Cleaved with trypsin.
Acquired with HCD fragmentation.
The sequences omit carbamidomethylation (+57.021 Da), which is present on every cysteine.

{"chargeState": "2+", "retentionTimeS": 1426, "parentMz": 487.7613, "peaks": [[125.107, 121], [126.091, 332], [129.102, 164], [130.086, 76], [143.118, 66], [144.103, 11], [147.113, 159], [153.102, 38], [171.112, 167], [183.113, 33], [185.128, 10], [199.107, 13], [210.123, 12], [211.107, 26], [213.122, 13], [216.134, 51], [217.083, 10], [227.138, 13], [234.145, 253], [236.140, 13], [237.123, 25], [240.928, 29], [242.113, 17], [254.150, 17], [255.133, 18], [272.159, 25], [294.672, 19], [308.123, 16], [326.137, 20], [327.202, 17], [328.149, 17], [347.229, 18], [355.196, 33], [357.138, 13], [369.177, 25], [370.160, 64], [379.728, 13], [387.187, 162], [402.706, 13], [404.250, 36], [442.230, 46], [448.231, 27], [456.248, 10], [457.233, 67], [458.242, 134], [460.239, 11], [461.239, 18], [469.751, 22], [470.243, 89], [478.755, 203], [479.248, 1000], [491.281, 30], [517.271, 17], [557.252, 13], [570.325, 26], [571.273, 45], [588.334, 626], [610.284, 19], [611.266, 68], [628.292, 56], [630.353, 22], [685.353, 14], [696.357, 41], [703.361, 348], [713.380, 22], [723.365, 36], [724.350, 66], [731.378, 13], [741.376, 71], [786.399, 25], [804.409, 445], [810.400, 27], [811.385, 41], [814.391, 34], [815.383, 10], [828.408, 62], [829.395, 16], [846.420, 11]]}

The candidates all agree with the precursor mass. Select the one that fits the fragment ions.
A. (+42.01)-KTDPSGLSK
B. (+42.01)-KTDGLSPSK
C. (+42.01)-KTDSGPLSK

A, peptide (+42.01)-KTDPSGLSK. Matched fragment ions of the b and y series: 17 for A, 12 for B and 14 for C.

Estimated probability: 99%
Labelled peaks: 147.113 (y1) | 234.145 (y2) | 347.229 (y3) | 404.250 (y4) | 491.281 (y5) | 588.334 (y6) | 294.672 (y6²⁺) | 703.361 (y7) | 804.409 (y8) | 402.706 (y8²⁺) | 171.112 (b1) | 272.159 (b2) | 387.187 (b3) | 571.273 (b5) | 628.292 (b6) | 741.376 (b7) | 828.408 (b8) | 129.102 (y1-H2O) | 130.086 (y1-NH3) | 216.134 (y2-H2O) | 570.325 (y6-H2O) | 685.353 (y7-H2O) | 786.399 (y8-H2O) | 254.150 (b2-H2O) | 255.133 (b2-NH3) | 369.177 (b3-H2O) | 370.160 (b3-NH3) | 610.284 (b6-H2O) | 611.266 (b6-NH3) | 723.365 (b7-H2O) | 724.350 (b7-NH3) | 810.400 (b8-H2O) | 811.385 (b8-NH3) | 143.118 (a1) | 713.380 (a7) | 478.755 (parent-H2O²⁺) | 479.248 (parent-NH3²⁺) | 217.083 (int TD) | 242.113 (int PSG) | 355.196 (int PSGL) | 357.138 (int DPSG) | 442.230 (int PSGLS)